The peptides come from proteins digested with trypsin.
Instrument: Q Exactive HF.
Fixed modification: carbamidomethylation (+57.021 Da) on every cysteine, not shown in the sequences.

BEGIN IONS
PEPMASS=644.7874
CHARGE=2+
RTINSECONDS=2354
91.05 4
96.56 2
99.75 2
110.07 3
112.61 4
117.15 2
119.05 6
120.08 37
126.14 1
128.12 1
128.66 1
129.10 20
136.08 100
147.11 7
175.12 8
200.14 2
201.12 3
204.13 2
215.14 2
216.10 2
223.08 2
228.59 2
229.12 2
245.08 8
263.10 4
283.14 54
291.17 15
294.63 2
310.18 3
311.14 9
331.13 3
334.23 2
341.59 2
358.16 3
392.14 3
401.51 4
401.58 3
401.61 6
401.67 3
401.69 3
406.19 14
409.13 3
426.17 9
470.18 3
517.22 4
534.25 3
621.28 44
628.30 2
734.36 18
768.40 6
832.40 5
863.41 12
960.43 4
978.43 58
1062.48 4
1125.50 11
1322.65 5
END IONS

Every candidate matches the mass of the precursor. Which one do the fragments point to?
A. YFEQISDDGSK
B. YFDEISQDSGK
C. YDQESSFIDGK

Selected: B, YFDEISQDSGK. Number of matched b and y ions: 6 for A, 12 for B and 3 for C.

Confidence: 99%
Labelled peaks:
120.08 F immonium
129.10 y1-H2O
136.08 Y immonium
147.11 y1
201.12 int. IS
204.13 y2
216.10 int. SQ
245.08 int. DE
263.10 int. FD
283.14 a2
291.17 y3
311.14 b2
331.13 int. SQD
358.16 int. DEI
392.14 int. FDE
406.19 y4
426.17 b3
517.22 y5-NH3
534.25 y5
621.28 y6
734.36 y7
863.41 y8
960.43 y9-H2O
978.43 y9
1125.50 y10